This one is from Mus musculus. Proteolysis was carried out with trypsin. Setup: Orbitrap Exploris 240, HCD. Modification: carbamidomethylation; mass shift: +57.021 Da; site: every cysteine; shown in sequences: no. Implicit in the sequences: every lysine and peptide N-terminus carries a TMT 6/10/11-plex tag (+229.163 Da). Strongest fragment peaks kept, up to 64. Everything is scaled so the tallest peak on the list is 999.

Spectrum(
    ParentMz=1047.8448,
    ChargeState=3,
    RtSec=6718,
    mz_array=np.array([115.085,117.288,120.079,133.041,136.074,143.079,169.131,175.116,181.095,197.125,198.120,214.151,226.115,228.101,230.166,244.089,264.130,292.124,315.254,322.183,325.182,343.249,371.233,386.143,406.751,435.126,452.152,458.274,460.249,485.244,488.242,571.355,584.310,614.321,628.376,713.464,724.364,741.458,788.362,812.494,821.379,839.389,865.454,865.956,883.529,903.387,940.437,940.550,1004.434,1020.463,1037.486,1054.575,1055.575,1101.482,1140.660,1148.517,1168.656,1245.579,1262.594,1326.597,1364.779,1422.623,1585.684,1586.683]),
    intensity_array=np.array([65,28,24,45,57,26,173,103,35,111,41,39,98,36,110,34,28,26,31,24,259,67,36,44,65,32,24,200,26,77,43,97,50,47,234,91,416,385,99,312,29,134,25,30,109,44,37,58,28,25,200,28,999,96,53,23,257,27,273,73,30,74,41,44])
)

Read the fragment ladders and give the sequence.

Precursor: m/z 1047.8448; charge: 3+; neutral mass: 3140.513 Da.

From a start of water plus a proton (19.018), the y ions read from the C-terminal end:
y1 175.116: +156.098 = R
y2 322.183: +147.067 = F
y3 485.244: +163.061 = Y
y4 584.310: +99.066 = V
y6 788.362: +204.052 = tentatively G + M(+15.99), order unknown
y7 903.387: +115.025 = maybe D
y8 1004.434: +101.047 = T
y9 1101.482: +97.048 = P
y11 1326.597: +225.115 = tentatively P + Q, order unknown
Step from the last y ion to MH+: 1814.92 = an unresolved gap

From a start of one proton (1.007), the b ions read from the N-terminal end:
b1 343.249: +342.242 = L/I with the terminal +229.16
b2 458.274: +115.025 = D
b3 571.355: +113.081 = L/I
b4 628.376: +57.021 = G
b5 741.458: +113.082 = L/I
b6 812.494: +71.036 = A
b7 883.529: +71.035 = A
b8 940.550: +57.021 = G
b9 1055.575: +115.025 = D
b10 1168.656: +113.081 = L/I
b12 1364.779: +196.123 = tentatively P + V, order unknown

Across the two ladders, b 1364.779 to the complement of y 1326.597: 451.15 = an unresolved gap

The steps fix LDLGLAAGDL<196.123><451.15><225.115>PT<115.025><204.052>VYFR, where a mass stands for residues that they leave open. Each L may be isoleucine.

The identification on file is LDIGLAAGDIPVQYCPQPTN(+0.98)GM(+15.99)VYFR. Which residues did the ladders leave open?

PV weighs 196.121, for the gap of 196.123.
QYC(+57.02) weighs 451.153, for the gap of 451.15.
PQ weighs 225.111, for the gap of 225.115.
N(+0.98) weighs 115.027, for the gap of 115.025.
GM(+15.99) weighs 204.057, for the gap of 204.052.
Peptide mass: 3140.551 Da (calculated).

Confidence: 0.99
Fragment ions: b9+ = 1055.575 | y6-CH4SO+ = 724.364 | b5+ = 741.458 | b6+ = 812.494 | y11-CH4SO+ = 1262.594 | PVQ internal = 325.182 | b10+ = 1168.656 | b4+ = 628.376 | y9-CH4SO+ = 1037.486 | b2+ = 458.274 | PV-CO internal = 169.131 | y7-CH4SO+ = 839.389 | PV internal = 197.125 | whole tag = 230.166 | b7+ = 883.529 | y1+ = 175.116 | y6+ = 788.362 | PQ internal = 226.115 | b3+ = 571.355 | y9+ = 1101.482 | a5+ = 713.464 | y3+ = 485.244 | y12-CH4SO+ = 1422.623 | y11+ = 1326.597 | b1+ = 343.249 | AA-CO internal = 115.085 | b8+ = 940.550 | Y immonium = 136.074 | a10+ = 1140.660 | y4+ = 584.310 | C(cam) immonium = 133.041 | CPQ internal = 386.143 | y7+ = 903.387 | y13-CH4SO+ isotope = 1586.683 | PVQY internal = 488.242 | y13-CH4SO+ = 1585.684 | PQ-CO internal = 198.120 | y8-CH4SO+ = 940.437 | AGD internal = 244.089 | a1+ = 315.254 | b12+ = 1364.779 | QY-CO internal = 264.130 | y8+ = 1004.434 | QY internal = 292.124 | AA internal = 143.079 | y2+ = 322.183 | QYC internal = 452.152 | F immonium = 120.079